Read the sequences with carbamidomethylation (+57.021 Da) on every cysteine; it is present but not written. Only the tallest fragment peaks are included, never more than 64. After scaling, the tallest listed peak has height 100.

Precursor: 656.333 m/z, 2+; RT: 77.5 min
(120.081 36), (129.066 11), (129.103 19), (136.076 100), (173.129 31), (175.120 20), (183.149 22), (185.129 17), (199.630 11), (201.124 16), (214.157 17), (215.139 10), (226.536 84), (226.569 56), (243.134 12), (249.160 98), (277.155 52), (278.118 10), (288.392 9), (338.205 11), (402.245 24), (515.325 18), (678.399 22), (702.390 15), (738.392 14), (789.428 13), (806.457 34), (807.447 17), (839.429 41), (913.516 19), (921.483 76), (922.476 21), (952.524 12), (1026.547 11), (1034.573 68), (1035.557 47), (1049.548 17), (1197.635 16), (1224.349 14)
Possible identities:
1) DFPLTGYTELR - 99%
Explained intensity: 21%
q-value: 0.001
Precursor neutral mass: 1310.651 Da
Stretches of unproven order: D1-F2, G6-L10
Peak labels:
175.120,y1
738.392,y6
839.429,y7
952.524,y8
1049.548,y9
120.081,imm F
136.076,imm Y

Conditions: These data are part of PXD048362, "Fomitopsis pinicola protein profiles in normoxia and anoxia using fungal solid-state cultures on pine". The sample under study is from Fomitopsis pinicola. Proteins were proteolysed with trypsin. The experiment used Orbitrap Exploris 480 as its mass spectrometer.